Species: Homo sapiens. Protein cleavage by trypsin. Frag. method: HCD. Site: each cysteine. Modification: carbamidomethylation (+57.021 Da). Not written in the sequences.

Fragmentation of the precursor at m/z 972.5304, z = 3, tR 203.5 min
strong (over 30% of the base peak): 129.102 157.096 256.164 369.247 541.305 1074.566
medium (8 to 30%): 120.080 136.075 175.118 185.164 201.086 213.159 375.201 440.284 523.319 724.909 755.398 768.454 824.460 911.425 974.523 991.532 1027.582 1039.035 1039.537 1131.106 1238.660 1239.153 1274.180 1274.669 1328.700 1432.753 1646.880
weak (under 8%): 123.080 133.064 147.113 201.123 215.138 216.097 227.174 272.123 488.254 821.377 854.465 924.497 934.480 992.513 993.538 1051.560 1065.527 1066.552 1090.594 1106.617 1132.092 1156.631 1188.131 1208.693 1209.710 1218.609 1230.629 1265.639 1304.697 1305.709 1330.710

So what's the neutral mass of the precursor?
2914.569 Da, where the mass equals 3 times (m/z − 1.00728).

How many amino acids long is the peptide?
27 residues.

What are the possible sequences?
1. [+43.0058]-IVLATNIAETSITINDIVHVVDSGLHK 99%

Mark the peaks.
147.113 (y1+) | 541.305 (y5+) | 755.398 (y7+) | 854.465 (y8+) | 991.532 (y9+) | 1090.594 (y10+) | 1432.753 (y13+) | 1646.880 (y15+) | 974.523 (y18++) | 1039.035 (y19++) | 1074.566 (y20++) | 1131.106 (y21++) | 1238.660 (y23++) | 1274.180 (y24++) | 1330.710 (y25++) | 157.096 (b1+) | 256.164 (b2+) | 369.247 (b3+) | 440.284 (b4+) | 768.454 (b7+) | 1156.631 (b11+) | 1188.131 (b22++) | 1265.639 (y24-NH3++) | 523.319 (b5-H2O+) | 1051.560 (b10-H2O+) | 129.102 (a1+) | 185.164 (internal VL-CO) | 201.086 (internal AE) | 201.123 (internal SI) | 213.159 (internal VL) | 215.138 (internal IT) | 216.097 (internal TN) | 1039.537 (y19++ isotope) | 1239.153 (y23++ isotope)

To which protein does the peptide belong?
ATP-dependent RNA helicase DHX30 (DHX30, Q7L2E3), residues 727 to 753.